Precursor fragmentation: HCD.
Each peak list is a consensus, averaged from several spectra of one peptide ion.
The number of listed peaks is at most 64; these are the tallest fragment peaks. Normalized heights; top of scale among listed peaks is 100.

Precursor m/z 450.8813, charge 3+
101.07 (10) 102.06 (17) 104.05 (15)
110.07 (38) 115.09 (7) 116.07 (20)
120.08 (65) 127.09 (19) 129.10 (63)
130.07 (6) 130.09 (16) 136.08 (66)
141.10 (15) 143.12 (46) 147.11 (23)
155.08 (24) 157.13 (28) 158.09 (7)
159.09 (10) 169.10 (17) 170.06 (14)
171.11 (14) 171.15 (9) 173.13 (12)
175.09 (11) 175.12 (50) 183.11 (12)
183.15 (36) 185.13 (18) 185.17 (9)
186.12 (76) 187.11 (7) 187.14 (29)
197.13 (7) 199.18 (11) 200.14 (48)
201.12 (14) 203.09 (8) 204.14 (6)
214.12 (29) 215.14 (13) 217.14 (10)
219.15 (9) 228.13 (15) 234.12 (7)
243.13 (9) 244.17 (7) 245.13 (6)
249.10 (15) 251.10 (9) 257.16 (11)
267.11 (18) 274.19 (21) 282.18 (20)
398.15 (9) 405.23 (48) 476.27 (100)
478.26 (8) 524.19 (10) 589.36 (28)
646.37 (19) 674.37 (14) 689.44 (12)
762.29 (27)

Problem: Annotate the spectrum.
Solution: 102.06 [a1]; 104.05 [imm. M]; 110.07 [imm. H]; 136.08 [imm. Y]; 158.09 [y1-NH3]; 175.12 [y1]; 249.10 [b2-H2O]; 257.16 [y2-NH3]; 267.11 [b2]; 274.19 [y2]; 398.15 [b3]; 405.23 [y3]; 476.27 [y4]; 524.19 [b5-H2O]; 589.36 [y5]; 646.37 [y6]; 762.29 [b7]

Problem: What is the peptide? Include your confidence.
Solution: EHMGSYGLAMVR (firm, 99%)

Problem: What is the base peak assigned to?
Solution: That peak, m/z 476.27, is y4: the last 4 residues (AMVR), charge 1+.